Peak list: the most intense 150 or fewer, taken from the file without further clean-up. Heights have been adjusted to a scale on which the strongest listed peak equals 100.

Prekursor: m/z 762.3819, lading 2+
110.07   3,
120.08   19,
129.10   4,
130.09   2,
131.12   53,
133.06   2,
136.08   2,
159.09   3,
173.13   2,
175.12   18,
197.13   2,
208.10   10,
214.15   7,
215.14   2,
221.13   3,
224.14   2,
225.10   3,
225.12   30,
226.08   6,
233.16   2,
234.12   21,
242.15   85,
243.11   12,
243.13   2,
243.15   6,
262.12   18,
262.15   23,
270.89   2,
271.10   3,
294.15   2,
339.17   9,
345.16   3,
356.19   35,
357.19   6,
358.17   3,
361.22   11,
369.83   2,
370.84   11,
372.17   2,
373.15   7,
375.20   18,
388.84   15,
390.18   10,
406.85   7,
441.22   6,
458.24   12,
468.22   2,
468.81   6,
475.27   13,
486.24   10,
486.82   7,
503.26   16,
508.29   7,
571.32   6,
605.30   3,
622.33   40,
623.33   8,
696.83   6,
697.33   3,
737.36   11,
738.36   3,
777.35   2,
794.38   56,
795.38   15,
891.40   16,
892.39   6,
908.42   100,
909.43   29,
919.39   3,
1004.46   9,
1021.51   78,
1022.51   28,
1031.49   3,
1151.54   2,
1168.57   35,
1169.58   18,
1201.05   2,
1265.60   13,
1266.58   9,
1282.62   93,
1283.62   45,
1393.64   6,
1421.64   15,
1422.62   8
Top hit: LQNFLNGDNFVSR
Match probability: 0.99
Not ruled out: none found
Molecular formula: C67H102N20O21
Theoretical neutral mass: 1522.7528 Da
Error: -2.4 ppm
Matched intensity: 79%
Cleavages seen: 11 of 12
Measured neutral mass: 1522.749 Da
Annotated peaks:
Imm-F 120.08
y1+ 175.12
a2+ 214.15
b2-H2O+ 224.14
b2-NH3+ 225.12
int. NF-CO 234.12
b2+ 242.15
int. QN 243.11
b2+ iso1 243.15
int. NF 262.12
y2+ 262.15
b3-NH3+ 339.17
b3+ 356.19
y3+ 361.22
int. NFL 375.20
int. QNF 390.18
a4+ 475.27
b4-NH3+ 486.24
b4+ 503.26
y4+ 508.29
y5-NH3+ 605.30
y5+ 622.33
y5+ iso1 623.33
y12-H2O++ 696.83
y12-H2O++ iso1 697.33
y6+ 737.36
y7-NH3+ 777.35
y7+ 794.38
y7+ iso1 795.38
y8-NH3+ 891.40
y8+ 908.42
y8+ iso1 909.43
y9+ 1021.51
y9+ iso1 1022.51
y10-NH3+ 1151.54
y10+ 1168.57
y10+ iso1 1169.58
y11-NH3+ 1265.60
y11+ 1282.62
y11+ iso1 1283.62
y12-NH3+ 1393.64

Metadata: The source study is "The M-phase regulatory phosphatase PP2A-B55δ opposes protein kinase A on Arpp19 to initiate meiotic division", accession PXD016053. The sample comes from Xenopus laevis. Proteolytic enzyme: trypsin. Recorded on Q Exactive Plus.